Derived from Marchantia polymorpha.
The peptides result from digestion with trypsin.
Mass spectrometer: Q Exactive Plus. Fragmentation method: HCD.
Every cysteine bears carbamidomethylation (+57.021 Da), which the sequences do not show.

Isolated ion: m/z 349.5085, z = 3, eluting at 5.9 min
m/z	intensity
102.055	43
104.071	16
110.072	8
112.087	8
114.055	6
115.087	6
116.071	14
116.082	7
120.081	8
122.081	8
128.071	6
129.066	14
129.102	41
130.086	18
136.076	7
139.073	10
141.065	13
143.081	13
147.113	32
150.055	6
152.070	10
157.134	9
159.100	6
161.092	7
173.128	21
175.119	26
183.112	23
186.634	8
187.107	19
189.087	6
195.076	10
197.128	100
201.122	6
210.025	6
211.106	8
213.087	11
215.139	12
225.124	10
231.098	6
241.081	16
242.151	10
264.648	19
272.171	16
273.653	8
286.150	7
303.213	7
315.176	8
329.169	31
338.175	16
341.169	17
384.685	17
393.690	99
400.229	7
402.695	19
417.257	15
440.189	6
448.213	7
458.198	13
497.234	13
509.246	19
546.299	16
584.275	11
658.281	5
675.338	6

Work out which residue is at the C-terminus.
Lysine, symbol K.

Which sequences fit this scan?
1. ELEEENRK (99%)

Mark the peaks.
{"102.06": "a1+", "112.09": "imm R-NH3", "129.10": "y1-H2O+", "130.09": "y1-NH3+", "147.11": "y1+", "215.14": "a2+", "225.12": "b2-H2O+", "264.65": "y4-H2O++", "273.65": "y4++", "303.21": "y2+", "329.17": "y5-H2O++", "338.18": "y5++", "393.69": "y6-H2O++", "400.23": "y3-NH3+", "402.70": "y6++", "417.26": "y3+", "546.30": "y4+", "675.34": "y5+"}

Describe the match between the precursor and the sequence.
The calculated value is m/z 349.5086, and the resulting error is -0.3 ppm.

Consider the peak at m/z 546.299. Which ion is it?
m/z 546.299 is due to y4+, that is, the last 4 residues (ENRK), charge 1+.